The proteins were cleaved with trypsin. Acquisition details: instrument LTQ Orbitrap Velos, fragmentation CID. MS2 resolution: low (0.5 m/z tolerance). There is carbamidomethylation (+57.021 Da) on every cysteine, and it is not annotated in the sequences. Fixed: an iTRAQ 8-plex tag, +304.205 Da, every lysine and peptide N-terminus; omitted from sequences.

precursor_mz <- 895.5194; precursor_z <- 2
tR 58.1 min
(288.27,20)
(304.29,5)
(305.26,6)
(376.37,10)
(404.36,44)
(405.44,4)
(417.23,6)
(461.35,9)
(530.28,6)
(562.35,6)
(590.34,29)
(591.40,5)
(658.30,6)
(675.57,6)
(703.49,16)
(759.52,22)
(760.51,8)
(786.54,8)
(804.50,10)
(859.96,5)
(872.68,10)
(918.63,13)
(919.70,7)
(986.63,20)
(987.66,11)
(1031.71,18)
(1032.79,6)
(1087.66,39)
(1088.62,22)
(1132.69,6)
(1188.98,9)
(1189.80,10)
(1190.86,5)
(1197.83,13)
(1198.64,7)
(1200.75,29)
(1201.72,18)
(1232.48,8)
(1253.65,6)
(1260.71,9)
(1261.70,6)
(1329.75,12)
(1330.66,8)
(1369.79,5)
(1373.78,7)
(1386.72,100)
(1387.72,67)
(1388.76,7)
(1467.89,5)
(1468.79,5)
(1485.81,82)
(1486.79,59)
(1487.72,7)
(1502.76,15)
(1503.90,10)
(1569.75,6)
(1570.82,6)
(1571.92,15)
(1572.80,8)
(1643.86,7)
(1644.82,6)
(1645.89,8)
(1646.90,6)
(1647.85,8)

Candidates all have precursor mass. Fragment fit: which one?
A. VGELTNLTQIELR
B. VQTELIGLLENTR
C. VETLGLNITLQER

A: VGELTNLTQIELR. Number of matched b and y ions: 22 for A, 2 for B and 8 for C.

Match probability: 99%
Labelled peaks: y2 = 288.27 | a1 = 376.37 | b1 = 404.36 | b1+i = 405.44 | y3 = 417.23 | b2 = 461.35 | y4 = 530.28 | a3 = 562.35 | b3 = 590.34 | b3+i = 591.40 | y5 = 658.30 | a4 = 675.57 | b4 = 703.49 | y6 = 759.52 | y6+i = 760.51 | b5-H2O = 786.54 | b5 = 804.50 | y7 = 872.68 | b6 = 918.63 | b6+i = 919.70 | y8 = 986.63 | y8+i = 987.66 | b7 = 1031.71 | b7+i = 1032.79 | y9 = 1087.66 | y9+i = 1088.62 | b8 = 1132.69 | y10 = 1200.75 | y10+i = 1201.72 | b9 = 1260.71 | b9+i = 1261.70 | y11 = 1329.75 | y11+i = 1330.66 | y12-NH3 = 1369.79 | b10 = 1373.78 | y12 = 1386.72 | y12+i = 1387.72 | b11-NH3 = 1485.81 | b11-NH3+i = 1486.79 | b11 = 1502.76 | b11+i = 1503.90